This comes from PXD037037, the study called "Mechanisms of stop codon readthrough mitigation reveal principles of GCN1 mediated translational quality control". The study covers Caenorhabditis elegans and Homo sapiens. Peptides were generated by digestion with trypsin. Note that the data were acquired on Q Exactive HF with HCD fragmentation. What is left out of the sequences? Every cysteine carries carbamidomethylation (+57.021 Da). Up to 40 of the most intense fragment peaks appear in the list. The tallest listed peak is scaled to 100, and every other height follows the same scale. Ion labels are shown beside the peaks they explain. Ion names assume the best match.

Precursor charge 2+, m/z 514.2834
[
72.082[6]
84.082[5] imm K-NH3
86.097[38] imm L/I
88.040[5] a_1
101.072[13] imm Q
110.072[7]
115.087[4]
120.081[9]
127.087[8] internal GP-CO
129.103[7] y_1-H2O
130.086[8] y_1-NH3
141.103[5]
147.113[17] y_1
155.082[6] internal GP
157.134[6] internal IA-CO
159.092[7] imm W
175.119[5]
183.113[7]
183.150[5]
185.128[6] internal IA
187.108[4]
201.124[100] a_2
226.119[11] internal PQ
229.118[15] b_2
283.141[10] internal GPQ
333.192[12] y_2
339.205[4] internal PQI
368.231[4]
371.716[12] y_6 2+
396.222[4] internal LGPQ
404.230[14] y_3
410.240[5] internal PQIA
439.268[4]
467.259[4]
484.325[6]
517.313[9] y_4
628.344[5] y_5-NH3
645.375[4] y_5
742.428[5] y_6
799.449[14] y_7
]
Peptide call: DLGPQIAWK (99%)
Monoisotopic mass: 1026.5498 Da
Cleavages seen: 7 of 8
Source protein: Probable very-long-chain enoyl-CoA reductase art-1 (art-1, Q9N5Y2)
Position in protein: 81-89
Measured neutral mass: 1026.552 Da